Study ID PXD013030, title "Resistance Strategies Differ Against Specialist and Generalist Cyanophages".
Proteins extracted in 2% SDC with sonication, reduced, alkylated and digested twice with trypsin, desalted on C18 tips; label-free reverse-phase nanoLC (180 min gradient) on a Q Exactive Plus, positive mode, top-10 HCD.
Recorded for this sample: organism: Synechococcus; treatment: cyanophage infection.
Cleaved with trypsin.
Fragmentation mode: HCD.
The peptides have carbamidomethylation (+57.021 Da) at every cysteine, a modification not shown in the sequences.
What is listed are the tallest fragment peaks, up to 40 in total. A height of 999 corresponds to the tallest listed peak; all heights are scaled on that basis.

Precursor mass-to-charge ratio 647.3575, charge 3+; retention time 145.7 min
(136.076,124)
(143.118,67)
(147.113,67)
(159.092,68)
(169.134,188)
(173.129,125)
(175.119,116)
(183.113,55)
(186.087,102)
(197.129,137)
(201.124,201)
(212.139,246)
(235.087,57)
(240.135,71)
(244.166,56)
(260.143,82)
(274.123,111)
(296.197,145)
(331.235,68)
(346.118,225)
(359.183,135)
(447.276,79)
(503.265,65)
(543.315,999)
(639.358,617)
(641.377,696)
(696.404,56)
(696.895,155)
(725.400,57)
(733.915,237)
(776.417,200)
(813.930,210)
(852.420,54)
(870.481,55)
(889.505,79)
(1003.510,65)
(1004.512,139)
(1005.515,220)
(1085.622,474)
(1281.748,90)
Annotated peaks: 169.134 = internal PV-CO, 173.129 = a2, 175.119 = y1, 183.113 = b2-H2O, 186.087 = internal GQ, 197.129 = internal PV, 201.124 = b2, 274.123 = internal LC, 296.197 = b3-H2O, 346.118 = internal CGQ, 543.315 = y10^2+, 639.358 = y6, 641.377 = y12^2+, 696.895 = y13-NH3^2+, 725.400 = y14-NH3^2+, 733.915 = y14^2+, 776.417 = y7, 813.930 = y15^2+, 870.481 = y16^2+, 889.505 = y8, 1085.622 = y10, 1281.748 = y12
Rank 1: LSLCGQPVPVLHPGPVNR
Match confidence: near certain, 99%
Mods: only the fixed ones
Calculated mass: 1939.0462 Da
Error: +2.3 ppm
Explained intensity: 75%
Cleavages seen: 9 of 17
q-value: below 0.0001
Precursor neutral mass: 1939.051 Da
Order not shown by the fragments: L1-S2, G5-Q6, P7-V8, P9-V10, P13-N17